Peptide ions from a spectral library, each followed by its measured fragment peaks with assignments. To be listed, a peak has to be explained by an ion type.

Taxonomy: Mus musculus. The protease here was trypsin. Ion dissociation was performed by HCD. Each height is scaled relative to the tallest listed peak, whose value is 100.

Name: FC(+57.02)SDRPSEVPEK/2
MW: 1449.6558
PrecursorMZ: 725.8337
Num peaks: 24
120.0808 11 imm F
129.1025 26 y1-H2O
130.0863 14 y1-NH3
147.1127 33 y1
199.1073 11 PE-CO internal
227.1023 23 PE internal
258.1455 10 y2-H2O
276.1565 11 y2
308.1070 7 b2
355.1975 6 y3-H2O
373.2081 100 y3
472.2774 13 y4
490.2014 8 b8^2
652.3040 6 y11^2
666.2652 5 b5
716.8351 12 parent-H2O^2
717.3416 13 parent-H2O^2 M+1
941.4982 4 y8
979.3947 44 b8
1050.4661 21 a9
1078.4612 74 b9
1143.5559 6 y10
1144.5532 6 y10 M+1
1304.5612 9 b11
Certainty: 99%

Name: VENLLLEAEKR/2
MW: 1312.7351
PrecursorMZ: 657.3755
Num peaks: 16
102.0554 16 imm E
175.1188 69 y1
201.1229 56 a2
229.1176 43 b2
303.2131 27 y2
343.1608 62 b3
428.2487 15 a4
456.2408 28 b4
470.2615 10 ENLL internal
503.2967 21 y4
543.3226 26 y9^2
632.3375 42 y5
745.4189 100 y6
858.5050 74 y7
971.5920 17 y8
1085.6366 27 y9
Certainty: 99%

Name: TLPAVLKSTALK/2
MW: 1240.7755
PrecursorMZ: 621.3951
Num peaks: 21
86.0970 37 imm L/I
129.1023 32 y1-H2O
130.0865 11 y1-NH3
141.1017 6 PA-CO internal
143.1178 6 AV-CO internal
147.1128 25 y1
169.0973 17 PA internal
171.1130 7 AV internal
187.1441 46 a2
197.1286 14 b2-H2O
215.1387 15 b2
260.1970 4 y2
268.1658 12 PAV internal
331.2339 6 y3
465.8015 6 y9^2
514.3294 100 y10^2
519.3198 6 y5
647.4122 6 y6
760.4965 10 y7
859.5590 8 y8
1027.6506 17 y10
Certainty: 99%